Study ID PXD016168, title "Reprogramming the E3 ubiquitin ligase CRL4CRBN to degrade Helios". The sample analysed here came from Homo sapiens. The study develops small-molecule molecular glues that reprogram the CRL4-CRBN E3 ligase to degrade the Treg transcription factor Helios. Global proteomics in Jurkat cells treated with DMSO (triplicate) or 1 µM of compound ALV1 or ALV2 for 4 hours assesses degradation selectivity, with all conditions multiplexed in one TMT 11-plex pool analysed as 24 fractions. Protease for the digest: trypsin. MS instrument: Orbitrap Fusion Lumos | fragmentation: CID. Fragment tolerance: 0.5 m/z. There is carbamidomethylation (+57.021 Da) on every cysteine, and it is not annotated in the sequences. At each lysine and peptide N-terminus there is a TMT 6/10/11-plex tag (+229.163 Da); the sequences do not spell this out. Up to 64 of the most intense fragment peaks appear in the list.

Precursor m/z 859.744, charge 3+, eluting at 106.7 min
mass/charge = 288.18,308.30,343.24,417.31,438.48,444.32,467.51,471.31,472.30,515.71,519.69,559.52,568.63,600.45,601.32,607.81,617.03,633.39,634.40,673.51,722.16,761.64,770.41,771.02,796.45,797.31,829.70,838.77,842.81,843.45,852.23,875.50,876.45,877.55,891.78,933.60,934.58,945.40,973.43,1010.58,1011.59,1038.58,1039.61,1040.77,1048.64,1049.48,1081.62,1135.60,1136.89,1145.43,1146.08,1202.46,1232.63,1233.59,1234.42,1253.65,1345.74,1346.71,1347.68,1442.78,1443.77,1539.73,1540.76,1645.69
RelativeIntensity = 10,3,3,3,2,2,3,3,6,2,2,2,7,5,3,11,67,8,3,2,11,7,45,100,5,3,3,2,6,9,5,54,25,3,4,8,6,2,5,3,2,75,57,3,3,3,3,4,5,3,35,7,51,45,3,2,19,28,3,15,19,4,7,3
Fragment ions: 288.18 -> y2+; 417.31 -> y3+; 633.39 -> y5+; 796.45 -> y6+; 933.60 -> y7+; 1048.64 -> y8+; 617.03 -> y10++; 1539.73 -> y13+; 770.41 -> y13++; 852.23 -> y14++; 343.24 -> b1+; 472.30 -> b2+; 600.45 -> b3+; 875.50 -> b5+; 1038.58 -> b6+; 607.81 -> y10-H2O++; 444.32 -> a2+; 1010.58 -> a6+; 722.16 -> y12++ or b10++; 1232.63 -> y10+ or b8+; 1345.74 -> y11+ or b9+; 1442.78 -> y12+ or b10+; 634.40 -> y5+ iso1; 797.31 -> y6+ iso1; 876.45 -> b5+ iso1; 934.58 -> y7+ iso1; 1039.61 -> b6+ iso1
Match: IEQCDYPPLPSDHYSEELR
Certainty: high
Formula: C110[13C]4H170N27[15N]O38S
Backbone bonds with an ion: 12 of 18
Neutral mass: 2576.210 Da
Order not shown by the fragments: C4-D5, P7-L9, P10-S11, S15-E16, L18-R19